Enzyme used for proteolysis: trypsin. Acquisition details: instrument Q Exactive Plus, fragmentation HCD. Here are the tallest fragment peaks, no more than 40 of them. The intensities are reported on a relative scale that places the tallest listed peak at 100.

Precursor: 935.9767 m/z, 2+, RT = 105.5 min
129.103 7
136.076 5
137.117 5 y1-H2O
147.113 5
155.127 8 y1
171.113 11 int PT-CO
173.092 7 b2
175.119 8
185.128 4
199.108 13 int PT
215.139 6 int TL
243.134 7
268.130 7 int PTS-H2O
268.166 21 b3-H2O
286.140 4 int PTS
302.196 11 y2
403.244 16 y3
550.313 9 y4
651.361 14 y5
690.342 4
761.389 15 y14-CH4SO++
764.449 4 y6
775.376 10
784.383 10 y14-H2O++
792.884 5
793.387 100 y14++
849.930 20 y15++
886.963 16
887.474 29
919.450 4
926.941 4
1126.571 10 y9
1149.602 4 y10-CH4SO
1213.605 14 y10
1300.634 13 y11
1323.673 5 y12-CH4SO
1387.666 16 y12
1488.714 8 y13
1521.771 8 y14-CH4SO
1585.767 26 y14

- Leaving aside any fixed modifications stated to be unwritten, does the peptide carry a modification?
  Yes, as follows: oxidation on M11 and a heavy SILAC label on K17.

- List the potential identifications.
  ATLPTSSSSQM(+15.99)ITFTFK(+8.01)
Est. probability: 99%
Competing matches: nothing close

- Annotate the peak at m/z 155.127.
  m/z 155.127 is assigned as y1, that is, the last residue (K), charge 1+.

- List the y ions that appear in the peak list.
  y1, y2, y3, y4, y5, y6, y9, y10, y11, y12, y13, y14 and y15.

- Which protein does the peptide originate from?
  AT28824p (Pgm2a, Q86NU8), residues 564 to 580.